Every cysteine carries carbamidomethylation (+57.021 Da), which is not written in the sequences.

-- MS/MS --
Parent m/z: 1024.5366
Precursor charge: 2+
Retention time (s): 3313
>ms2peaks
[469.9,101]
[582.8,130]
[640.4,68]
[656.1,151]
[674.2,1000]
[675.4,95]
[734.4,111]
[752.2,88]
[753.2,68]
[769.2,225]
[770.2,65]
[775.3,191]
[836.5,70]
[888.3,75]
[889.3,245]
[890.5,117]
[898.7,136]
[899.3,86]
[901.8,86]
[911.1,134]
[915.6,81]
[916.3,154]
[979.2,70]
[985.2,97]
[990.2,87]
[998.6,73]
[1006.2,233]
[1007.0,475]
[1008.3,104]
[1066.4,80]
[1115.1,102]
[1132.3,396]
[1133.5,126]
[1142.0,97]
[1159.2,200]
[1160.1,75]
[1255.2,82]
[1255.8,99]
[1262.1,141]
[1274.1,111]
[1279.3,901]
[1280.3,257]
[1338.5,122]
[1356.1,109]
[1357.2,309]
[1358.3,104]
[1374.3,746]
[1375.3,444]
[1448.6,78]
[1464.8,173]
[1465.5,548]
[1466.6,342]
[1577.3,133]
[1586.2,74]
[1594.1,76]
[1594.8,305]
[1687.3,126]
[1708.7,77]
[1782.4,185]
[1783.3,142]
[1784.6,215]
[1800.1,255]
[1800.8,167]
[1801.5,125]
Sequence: INLLEWFNENTPDTITK [strong]
PTMs: none
Elemental formula: C93H142N22O30
Theoretical neutral mass: 2047.0262 Da
Matched intensity: 59%
Cleavages seen: 9 of 16
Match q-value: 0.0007
Species: Trichococcus patagoniensis
Peak annotations: 640.4 y(11) 2+; 656.1 y(6)-H2O; 674.2 y(6); 752.2 b(6)-NH3; 769.2 b(6); 770.2 b(6) 13C; 775.3 y(7); 888.3 a(7); 889.3 y(8); 890.5 y(8) 13C; 899.3 b(7)-NH3; 911.1 y(15) 2+; 916.3 b(7); 1132.3 y(10); 1133.5 y(10) 13C; 1159.2 b(9); 1160.1 b(9) 13C; 1279.3 y(11); 1280.3 y(11) 13C; 1374.3 b(11); 1375.3 b(11) 13C; 1448.6 y(12)-NH3; 1465.5 y(12); 1466.6 y(12) 13C; 1594.8 y(13); 1800.8 b(15)

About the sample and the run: Sample from Trichococcus patagoniensis. Experimental condition: strain: DSM 18806T; material: cells; treatment: growth at 0 °C; extract: French press lysate, in-gel tryptic digest; fraction: gel slice d. The proteins underwent trypsin digestion. Note that the data were acquired on LTQ Orbitrap with CID fragmentation. Fragment tolerance: 0.5 m/z.